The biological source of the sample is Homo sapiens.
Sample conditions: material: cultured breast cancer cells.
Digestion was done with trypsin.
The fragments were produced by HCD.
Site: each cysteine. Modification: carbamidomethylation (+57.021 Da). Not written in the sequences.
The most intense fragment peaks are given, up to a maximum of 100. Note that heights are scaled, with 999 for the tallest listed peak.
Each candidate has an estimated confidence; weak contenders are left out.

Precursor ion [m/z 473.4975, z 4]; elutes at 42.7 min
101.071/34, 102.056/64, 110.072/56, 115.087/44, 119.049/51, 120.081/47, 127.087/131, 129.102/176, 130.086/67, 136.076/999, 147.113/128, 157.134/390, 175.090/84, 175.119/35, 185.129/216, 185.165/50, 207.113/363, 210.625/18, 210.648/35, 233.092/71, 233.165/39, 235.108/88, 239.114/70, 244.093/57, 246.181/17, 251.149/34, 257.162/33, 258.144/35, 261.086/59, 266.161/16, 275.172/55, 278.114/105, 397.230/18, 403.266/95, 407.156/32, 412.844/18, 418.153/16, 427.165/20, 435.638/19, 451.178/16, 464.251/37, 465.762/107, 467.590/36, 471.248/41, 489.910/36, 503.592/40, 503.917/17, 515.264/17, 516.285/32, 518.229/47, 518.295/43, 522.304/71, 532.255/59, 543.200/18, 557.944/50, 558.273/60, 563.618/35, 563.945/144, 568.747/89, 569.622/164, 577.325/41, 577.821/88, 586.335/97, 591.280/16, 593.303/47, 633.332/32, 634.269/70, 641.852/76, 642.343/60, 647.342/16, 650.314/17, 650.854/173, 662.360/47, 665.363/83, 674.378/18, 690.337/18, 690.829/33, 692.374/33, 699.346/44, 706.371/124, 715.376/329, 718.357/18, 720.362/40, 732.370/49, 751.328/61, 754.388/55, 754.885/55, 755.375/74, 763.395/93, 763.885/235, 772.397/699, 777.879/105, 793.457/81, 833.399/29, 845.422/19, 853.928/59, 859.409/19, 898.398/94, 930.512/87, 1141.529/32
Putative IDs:
#1 LAYNEEQIHKFDKQK, very strong
Molecular formula: C85H131N23O26 | Precursor mass error: -1.4 ppm | Backbone bonds with an ion: 14 of 14 | Protein match: Serine/threonine-protein kinase TBK1 (TBK1, Q9UHD2) | Residues: 575-589 | Protein's organism: Homo sapiens | Order not fixed by the main ion series: none
Ion assignments:
- Imm-Q, 101.071
- Imm-E, 102.056
- Imm-H, 110.072
- Imm-F, 120.081
- y1-H2O, 129.102
- y1-NH3, 130.086
- Imm-Y, 136.076
- y1, 147.113
- a2, 157.134
- b2, 185.129
- internal AY-CO, 207.113
- internal AY, 235.108
- internal NE, 244.093
- internal IH, 251.149
- y2-H2O, 257.162
- y2-NH3, 258.144
- internal HK, 266.161
- y2, 275.172
- internal YN, 278.114
- y6++, 397.230
- y3, 403.266
- internal YNE, 407.156
- y7++, 465.762
- y12+++, 515.264
- y4, 518.295
- y8++, 522.304
- y13+++, 569.622
- y9-H2O++, 577.325
- y9-NH3++, 577.821
- y9++, 586.335
- b5, 591.280
- y14+++, 593.303
- y10-H2O++, 641.852
- y10-NH3++, 642.343
- y10++, 650.854
- y5, 665.363
- y11-H2O++, 706.371
- y11++, 715.376
- y12-H2O++, 763.395
- y12-NH3++, 763.885
- y12++, 772.397
- y6, 793.457
- y13-NH3++, 845.422
- y13++, 853.928
- y7, 930.512